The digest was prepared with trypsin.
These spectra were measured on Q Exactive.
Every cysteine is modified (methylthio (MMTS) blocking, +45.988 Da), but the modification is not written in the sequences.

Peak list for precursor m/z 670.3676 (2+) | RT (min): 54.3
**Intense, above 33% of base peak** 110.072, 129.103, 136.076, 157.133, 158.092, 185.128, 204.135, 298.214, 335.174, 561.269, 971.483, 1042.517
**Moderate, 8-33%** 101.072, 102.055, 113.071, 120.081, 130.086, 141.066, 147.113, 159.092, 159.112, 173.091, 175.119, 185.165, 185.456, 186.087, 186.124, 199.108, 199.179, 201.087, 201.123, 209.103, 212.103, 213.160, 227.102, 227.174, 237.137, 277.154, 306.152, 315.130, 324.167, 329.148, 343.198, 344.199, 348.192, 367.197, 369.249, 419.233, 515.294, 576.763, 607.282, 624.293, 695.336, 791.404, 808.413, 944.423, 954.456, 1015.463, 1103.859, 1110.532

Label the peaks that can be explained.
157.133: a2
185.128: b2
129.103: y1-H2O
971.483: y8
136.076: Y immonium
298.214: b3
1042.517: y9
204.135: y2
695.336: y6
808.413: y7
367.197: y3
147.113: y1
348.192: IAY internal
130.086: y1-NH3
186.124: y2-H2O
369.249: b4
102.055: E immonium
624.293: y5
101.072: Q immonium
954.456: y8-NH3

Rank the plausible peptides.
AIIAYLAEQYGK, 99%

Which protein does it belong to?
Glutathione S-transferase GST-7 (GST-7, A0A482LU55), residues 69 to 80 (shared; other genes: 1).